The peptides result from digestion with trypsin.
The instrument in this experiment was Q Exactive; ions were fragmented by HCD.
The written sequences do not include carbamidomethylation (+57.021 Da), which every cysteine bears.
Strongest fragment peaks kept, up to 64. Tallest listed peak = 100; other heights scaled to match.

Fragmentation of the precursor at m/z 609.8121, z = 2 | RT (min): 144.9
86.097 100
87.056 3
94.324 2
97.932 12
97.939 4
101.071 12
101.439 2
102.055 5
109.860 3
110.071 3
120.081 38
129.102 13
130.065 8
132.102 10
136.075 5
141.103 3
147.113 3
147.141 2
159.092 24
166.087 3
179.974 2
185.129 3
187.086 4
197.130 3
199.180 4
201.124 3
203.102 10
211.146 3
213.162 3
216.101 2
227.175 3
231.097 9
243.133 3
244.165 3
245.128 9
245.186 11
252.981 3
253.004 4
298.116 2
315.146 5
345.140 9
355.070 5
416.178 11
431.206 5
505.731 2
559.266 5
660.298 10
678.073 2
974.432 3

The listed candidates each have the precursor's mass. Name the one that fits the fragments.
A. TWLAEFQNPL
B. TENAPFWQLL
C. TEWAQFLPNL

B, that is, TENAPFWQLL. Number of matched b and y ions: 1 for A, 7 for B and 2 for C.

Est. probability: 99%
Annotation: 86.097 = immonium L/I, 87.056 = immonium N, 101.071 = immonium Q, 102.055 = immonium E, 120.081 = immonium F, 132.102 = y1, 159.092 = immonium W, 203.102 = a2, 227.175 = y2-H2O, 231.097 = b2, 245.128 = internal PF, 245.186 = y2, 315.146 = internal WQ, 345.140 = b3, 416.178 = b4, 431.206 = internal PFW, 559.266 = internal PFWQ, 660.298 = b6, 974.432 = b8